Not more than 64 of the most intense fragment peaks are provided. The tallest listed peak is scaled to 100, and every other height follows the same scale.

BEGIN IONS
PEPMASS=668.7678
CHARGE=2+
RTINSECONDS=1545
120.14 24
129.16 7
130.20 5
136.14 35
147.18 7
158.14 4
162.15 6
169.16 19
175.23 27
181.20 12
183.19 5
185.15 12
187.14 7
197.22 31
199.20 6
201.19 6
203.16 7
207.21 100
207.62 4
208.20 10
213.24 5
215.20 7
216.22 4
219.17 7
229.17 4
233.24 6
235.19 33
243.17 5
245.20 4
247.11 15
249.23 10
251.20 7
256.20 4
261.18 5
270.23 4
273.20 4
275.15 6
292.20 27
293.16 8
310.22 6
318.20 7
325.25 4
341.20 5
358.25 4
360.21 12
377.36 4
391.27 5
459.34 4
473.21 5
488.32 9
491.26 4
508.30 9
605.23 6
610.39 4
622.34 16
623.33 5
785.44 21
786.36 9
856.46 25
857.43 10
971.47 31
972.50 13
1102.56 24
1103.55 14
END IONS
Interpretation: SFMDAYNSMDR
Estimated probability: 0.99
Modified residues: none | Molecular formula: C55H81N15O20S2 | Error: -1.0 ppm | Explained intensity: 55% | From protein: Hrp65 protein isoform X1 (726178, A0A7M7M5V9) | Stretches of unproven order: S1-F2, S8-D10
Interpreted peaks: 120.14: immonium F | 136.14: immonium Y | 158.14: y1-NH3 | 175.23: y1 | 207.21: a2 | 235.19: b2 | 273.20: y2-NH3 | 491.26: y4-NH3 | 508.30: y4 | 605.23: y5-NH3 | 622.34: y5 | 623.33: y5 iso1 | 785.44: y6 | 786.36: y6 iso1 | 856.46: y7 | 857.43: y7 iso1 | 971.47: y8 | 972.50: y8 iso1 | 1102.56: y9 | 1103.55: y9 iso1

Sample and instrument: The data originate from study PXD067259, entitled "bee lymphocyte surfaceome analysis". Material from Apis mellifera was analysed. Experimental condition: material: hemocytes; extract: cell-surface tryptic shaving peptides. The peptides come from proteins digested with trypsin. Fragmentation by HCD; spectra measured on Orbitrap Exploris 240. Fragment masses are of low resolution, good to about 0.5 m/z.